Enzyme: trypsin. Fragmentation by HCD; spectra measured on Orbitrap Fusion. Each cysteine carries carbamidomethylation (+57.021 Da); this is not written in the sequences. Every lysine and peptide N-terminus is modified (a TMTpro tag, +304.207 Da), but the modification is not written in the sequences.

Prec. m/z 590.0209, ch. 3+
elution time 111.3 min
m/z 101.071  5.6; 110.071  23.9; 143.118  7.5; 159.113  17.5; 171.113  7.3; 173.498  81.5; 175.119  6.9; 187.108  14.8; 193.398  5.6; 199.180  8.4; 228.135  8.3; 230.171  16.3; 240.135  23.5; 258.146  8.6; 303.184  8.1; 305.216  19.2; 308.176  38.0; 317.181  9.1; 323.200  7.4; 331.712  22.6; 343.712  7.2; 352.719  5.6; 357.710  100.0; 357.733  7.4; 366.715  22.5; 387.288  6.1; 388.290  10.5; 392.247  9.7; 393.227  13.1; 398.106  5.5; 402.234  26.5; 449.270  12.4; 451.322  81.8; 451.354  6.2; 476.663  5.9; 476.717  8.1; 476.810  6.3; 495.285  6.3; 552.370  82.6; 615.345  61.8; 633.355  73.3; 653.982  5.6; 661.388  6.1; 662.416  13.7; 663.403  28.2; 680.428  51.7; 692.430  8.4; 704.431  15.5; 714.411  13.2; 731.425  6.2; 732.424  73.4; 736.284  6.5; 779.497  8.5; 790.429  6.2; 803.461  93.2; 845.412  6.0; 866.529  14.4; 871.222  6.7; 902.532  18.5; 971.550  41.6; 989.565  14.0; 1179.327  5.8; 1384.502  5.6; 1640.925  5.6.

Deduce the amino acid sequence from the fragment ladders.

Precursor m/z 590.0209, charge 3+, neutral mass 1767.041 Da.

y-ion ladder, read starting at the C-terminus, from H2O plus a proton (19.018):
y1 451.322: +432.304 = K(+304.21)
y2 552.370: +101.048 = T
y3 680.428: +128.058 = Q
y4 779.497: +99.069 = V
y5 866.529: +87.032 = S
Gap from the last y ion to MH+: 901.52 = a gap, not read here

b ladder from the N-terminus, baseline proton = 1.007:
b1 392.247: +391.240 = S with the terminal +304.21
b2 449.270: +57.023 = G
b4 633.355: +184.085 = a gap consistent with P + S
b5 732.424: +99.069 = V
b6 803.461: +71.037 = A
b7 902.532: +99.071 = V
b8 989.565: +87.033 = S

Sequence with mass gaps: SG<184.085>VAVSVQTK.

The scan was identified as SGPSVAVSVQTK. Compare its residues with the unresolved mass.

- PS: calculated 184.085, observed 184.085
Total: 1767.039 Da calculated, 1767.041 Da from the precursor.

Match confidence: near certain
Assigned peaks: {"101.071": "imm Q", "143.118": "int. VA-CO", "159.113": "int. SV-CO", "171.113": "int. VA", "187.108": "int. SV", "228.135": "int. VQ", "240.135": "int. SVA-H2O", "258.146": "int. SVA", "305.216": "intact tag", "331.712": "y3-H2O^2", "392.247": "b1", "449.270": "b2", "451.322": "y1", "552.370": "y2", "615.345": "b4-H2O", "633.355": "b4", "662.416": "y3-H2O", "663.403": "y3-NH3", "680.428": "y3", "704.431": "a5", "714.411": "b5-H2O", "732.424": "b5", "779.497": "y4", "803.461": "b6", "866.529": "y5", "902.532": "b7", "971.550": "b8-H2O", "989.565": "b8"}